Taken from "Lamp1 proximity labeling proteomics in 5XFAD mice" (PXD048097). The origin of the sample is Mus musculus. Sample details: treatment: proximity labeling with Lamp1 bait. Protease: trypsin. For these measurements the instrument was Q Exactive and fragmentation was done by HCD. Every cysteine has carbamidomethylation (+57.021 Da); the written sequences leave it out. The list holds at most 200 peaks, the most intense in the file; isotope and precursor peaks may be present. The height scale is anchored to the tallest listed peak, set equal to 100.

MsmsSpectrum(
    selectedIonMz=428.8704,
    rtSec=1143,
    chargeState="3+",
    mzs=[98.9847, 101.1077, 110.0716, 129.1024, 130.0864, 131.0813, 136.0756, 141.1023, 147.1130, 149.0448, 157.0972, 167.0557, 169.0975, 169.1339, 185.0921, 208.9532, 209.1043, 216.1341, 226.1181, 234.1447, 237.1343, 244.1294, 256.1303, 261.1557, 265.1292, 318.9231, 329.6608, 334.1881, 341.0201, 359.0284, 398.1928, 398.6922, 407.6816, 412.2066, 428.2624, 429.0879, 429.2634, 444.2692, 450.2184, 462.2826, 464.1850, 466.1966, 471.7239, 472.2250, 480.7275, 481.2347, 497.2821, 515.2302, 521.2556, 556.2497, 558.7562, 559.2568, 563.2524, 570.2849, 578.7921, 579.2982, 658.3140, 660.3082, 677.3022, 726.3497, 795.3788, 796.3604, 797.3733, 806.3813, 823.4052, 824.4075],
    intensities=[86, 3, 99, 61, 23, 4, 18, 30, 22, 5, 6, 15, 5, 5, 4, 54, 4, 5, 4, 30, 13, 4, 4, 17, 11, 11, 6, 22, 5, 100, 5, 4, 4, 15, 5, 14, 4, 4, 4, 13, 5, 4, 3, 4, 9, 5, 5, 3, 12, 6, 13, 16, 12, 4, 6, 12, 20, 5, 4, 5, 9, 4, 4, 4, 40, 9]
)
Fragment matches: y1 147.1130, y2 234.1447, y4 450.2184, y5 521.2556, y6 658.3140, y6++ 329.6608, y7 795.3788, y7++ 398.1928, y10++ 558.7562, b2 169.0975, b3 256.1303, y1-H2O 129.1024, y1-NH3 130.0864, y2-H2O 216.1341, a2 141.1023, int(PSAYH) 556.2497, immonium K 101.1077, immonium H 110.0716, immonium Y 136.0756, y7++ isotope 398.6922, y10++ isotope 559.2568
ID: APSAYHHASESK [99%]
Modifications: none
Theoretical neutral mass: 1283.5895 Da
Cleavages seen: 8 of 11
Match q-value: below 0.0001
Protein match: Protein bassoon (Bsn, O88737)
Residues whose order the peaks leave open: A1-P2, A4-Y5, S9-E10
Another precursor seems to contribute: KPVHPNDHVNK (3+, m/z 428.90): y2 261.1557, b4 462.2826, y4 497.2821, y6 726.3497, y7 823.4052